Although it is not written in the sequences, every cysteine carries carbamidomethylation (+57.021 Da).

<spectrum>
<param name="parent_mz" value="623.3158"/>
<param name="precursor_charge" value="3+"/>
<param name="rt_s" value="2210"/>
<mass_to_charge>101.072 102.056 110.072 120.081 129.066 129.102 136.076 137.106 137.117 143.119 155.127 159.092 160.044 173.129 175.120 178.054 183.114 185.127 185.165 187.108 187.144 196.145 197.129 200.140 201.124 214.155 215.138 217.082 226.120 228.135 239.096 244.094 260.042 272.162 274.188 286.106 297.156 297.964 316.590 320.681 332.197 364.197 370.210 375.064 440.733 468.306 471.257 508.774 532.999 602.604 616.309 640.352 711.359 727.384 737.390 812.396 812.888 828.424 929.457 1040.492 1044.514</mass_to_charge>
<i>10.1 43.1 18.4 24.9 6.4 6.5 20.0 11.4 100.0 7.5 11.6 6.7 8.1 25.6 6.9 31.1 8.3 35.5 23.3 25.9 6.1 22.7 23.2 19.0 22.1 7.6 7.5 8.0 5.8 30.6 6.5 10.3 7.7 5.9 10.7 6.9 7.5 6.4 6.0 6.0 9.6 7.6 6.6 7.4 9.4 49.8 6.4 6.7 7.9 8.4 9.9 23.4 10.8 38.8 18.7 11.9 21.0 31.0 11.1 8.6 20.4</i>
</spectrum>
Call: K[+8.0142]SLGDDISSETSGDFR[+10.0083]K[+8.0142] (0.90)
PTMs: a heavy SILAC label on K1, a heavy SILAC label on R16 and a heavy SILAC label on K17; Calculated monoisotopic mass: 1866.9170 Da; Explained intensity: 39%; Protein: Annexin A3 (ANXA3, P12429); Protein positions: 138-154; Measured neutral mass: 1866.926 Da; Residues the ladder does not order: K1-I7, S9-E10, G13-D14, F15-R16
Annotation: 102.06 (imm(E)); 120.08 (imm(F)); 137.12 (y1-H2O+); 155.13 (y1+); 320.68 (y5++); 364.20 (y6++); 468.31 (y3+); 640.35 (y5+); 727.38 (y6+); 737.39 (b7+); 828.42 (y7+); 1040.49 (b10+); 1044.51 (y9+)

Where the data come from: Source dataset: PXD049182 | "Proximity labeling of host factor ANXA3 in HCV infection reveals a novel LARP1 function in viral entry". Sample details: organism: Homo sapiens; hepatitis C virus; strain: Huh7.5; material: cell lysate streptavidin pull-down; extract: biotinylated proteins, streptavidin enrichment, in-gel trypsin digest. Proteins were digested with trypsin. Instrument used: Q Exactive. Fragmentation used: HCD.